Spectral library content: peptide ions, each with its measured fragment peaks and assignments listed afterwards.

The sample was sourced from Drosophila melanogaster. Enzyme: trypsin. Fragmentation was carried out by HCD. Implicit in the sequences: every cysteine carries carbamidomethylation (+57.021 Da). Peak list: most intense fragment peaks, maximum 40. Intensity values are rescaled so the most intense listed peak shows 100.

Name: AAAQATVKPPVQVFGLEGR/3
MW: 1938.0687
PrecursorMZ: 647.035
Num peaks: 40
101.072 23 immonium Q
110.072 20
115.087 26 a(2)
120.081 30 immonium F
129.103 100
136.076 15
143.082 53 b(2)
143.119 9
147.114 11
155.082 9
169.098 13
173.130 7 int. TV-CO
175.120 24 y(1)
183.078 12
187.145 15
200.104 43 int. AQ
201.125 9 int. TV
210.212 65
210.224 28
214.120 23 b(3)
228.136 8 int. VQ
228.172 17 int. VK
231.146 15
232.142 13 y(2)
254.152 13
271.142 13 int. AAQ
303.401 25
342.179 15 b(4)
391.125 7
531.291 29 y(5)
599.836 53 y(11)++
663.884 16 y(12)++
678.360 40 y(6)
717.374 11
777.429 20 y(7)
799.462 9 y(15)++
902.461 8
905.484 17 y(8)
1101.608 20 y(10)
1198.662 100 y(11)
Assignment confidence: confident